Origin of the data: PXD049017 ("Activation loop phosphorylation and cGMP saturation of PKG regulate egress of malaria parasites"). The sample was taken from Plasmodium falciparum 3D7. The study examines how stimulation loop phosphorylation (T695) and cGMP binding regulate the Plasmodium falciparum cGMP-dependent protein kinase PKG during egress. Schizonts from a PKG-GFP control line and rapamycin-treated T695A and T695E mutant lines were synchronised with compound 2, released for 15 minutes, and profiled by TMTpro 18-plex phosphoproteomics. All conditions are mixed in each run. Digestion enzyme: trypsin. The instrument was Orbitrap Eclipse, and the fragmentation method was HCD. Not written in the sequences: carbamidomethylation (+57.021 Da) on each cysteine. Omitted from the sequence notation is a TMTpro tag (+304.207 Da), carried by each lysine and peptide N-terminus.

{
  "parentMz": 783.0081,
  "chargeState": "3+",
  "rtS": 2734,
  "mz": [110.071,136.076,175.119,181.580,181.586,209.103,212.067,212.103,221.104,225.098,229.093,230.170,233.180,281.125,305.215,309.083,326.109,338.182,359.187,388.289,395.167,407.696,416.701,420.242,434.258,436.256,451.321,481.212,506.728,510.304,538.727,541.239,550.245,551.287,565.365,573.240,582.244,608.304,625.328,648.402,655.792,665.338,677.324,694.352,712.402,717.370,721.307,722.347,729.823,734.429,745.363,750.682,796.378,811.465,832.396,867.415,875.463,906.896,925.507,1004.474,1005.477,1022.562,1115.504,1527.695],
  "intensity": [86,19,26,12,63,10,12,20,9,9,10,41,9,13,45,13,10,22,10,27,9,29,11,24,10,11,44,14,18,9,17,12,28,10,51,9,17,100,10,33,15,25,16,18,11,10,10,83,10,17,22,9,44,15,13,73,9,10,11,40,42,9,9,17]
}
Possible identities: {"MGDHS[Phospho]M[Oxidation]DSPNYM[Oxidation]NK": "65%", "MGDHSM[Oxidation]DS[Phospho]PNYM[Oxidation]NK": "35%"}
Source protein: TFIIS N-terminal domain-containing protein (PF3D7_0905800, Q8I391) | Residues: 672-685 | Precursor neutral mass: 2346.002 Da
Fragment annotation (first sequence): imm(H) = 110.071 | imm(Y) = 136.076 | cleaved tag = 305.215 | b5-H3PO4++ = 407.696 | b1 = 436.256 | y1 = 451.321 | b6-H3PO4++ = 481.212 | b7-H3PO4++ = 538.727 | y2 = 565.365 | b8-H3PO4++ = 582.244 | b3 = 608.304 | y3-CH4SO = 648.402 | y3 = 712.402 | a4 = 717.370 | b4 = 745.363 | y4-CH4SO = 811.465 | y4 = 875.463 | y5-CH4SO = 925.507 | y6-CH4SO = 1022.562